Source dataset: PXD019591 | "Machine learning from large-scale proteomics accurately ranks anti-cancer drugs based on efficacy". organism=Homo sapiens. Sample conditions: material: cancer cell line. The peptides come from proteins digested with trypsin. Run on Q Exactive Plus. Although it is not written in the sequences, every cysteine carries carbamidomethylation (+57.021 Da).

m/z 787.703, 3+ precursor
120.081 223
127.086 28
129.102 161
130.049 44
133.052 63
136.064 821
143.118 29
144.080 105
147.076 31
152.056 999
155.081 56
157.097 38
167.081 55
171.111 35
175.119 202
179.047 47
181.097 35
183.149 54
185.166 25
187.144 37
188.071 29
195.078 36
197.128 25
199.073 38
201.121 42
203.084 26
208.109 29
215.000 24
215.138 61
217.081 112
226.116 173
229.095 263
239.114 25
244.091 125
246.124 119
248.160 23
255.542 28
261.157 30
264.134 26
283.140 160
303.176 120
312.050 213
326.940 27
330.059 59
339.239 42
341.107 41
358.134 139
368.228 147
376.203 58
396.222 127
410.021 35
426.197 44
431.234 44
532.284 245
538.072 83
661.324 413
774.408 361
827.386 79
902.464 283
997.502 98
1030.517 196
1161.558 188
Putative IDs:
  NNEIDQLMNQMQQIETQQR 99%
Modifications: none
Molecular formula: C94H157N31O36S2
Monoisotopic mass: 2360.0849 Da
Explained intensity: 34%
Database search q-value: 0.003
Precursor neutral mass: 2360.087 Da
Residues whose order the peaks leave open: I4-L7, M8-Q10
Peak assignments: y1 at 175.12, b2 at 229.10, y2 at 303.18, b3-NH3 at 341.11, b3 at 358.13, y3 at 431.23, y4 at 532.28, y5 at 661.32, y6 at 774.41, b7 at 827.39, y7 at 902.46, y8 at 1030.52, y9 at 1161.56